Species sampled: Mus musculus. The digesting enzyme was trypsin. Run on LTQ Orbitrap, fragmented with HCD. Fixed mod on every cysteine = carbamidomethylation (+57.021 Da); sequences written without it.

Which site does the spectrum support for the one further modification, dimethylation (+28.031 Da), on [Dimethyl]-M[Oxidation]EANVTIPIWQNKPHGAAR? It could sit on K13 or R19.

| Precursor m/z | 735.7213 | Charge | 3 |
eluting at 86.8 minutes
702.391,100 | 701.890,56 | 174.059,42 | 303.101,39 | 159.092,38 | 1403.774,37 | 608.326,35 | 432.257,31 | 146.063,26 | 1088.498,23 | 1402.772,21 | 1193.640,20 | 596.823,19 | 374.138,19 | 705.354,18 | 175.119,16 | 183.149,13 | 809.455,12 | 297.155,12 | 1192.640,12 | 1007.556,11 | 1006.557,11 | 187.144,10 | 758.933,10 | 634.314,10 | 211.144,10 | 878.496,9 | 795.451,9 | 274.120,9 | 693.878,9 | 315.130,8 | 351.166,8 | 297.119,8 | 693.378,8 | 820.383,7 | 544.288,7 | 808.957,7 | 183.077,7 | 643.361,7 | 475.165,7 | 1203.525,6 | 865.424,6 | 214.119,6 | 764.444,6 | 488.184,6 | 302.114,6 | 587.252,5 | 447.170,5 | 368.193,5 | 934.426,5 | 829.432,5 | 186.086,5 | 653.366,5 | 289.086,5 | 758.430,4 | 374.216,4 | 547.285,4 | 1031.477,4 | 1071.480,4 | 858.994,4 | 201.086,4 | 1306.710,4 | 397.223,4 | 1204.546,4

K13 accounts for y1 at 175.119 and y6 at 608.326, which R19 cannot do. The modification lies on K13, hence [Dimethyl]-M[Oxidation]EANVTIPIWQNK[Dimethyl]PHGAAR.

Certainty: fairly high, 90%
Peak annotations:
y1	175.119
y4	374.216
y6	608.326
y8	878.496
y9	1006.557
y10	1192.640
y10 2+	596.823
y11 2+	653.366
y12	1402.772
y12 2+	701.890
y13 2+	758.430
y14 2+	808.957
y12-NH3 2+	693.378
int(EAN-H2O)	297.119
int(EAN)	315.130
int(PIW)	397.223
int(PIWQNK[Dimethyl])	795.451
W immonium	159.092
y12-NH3 2+ M+1	693.878
y14 2+ M+1	809.455
y9 M+1	1007.556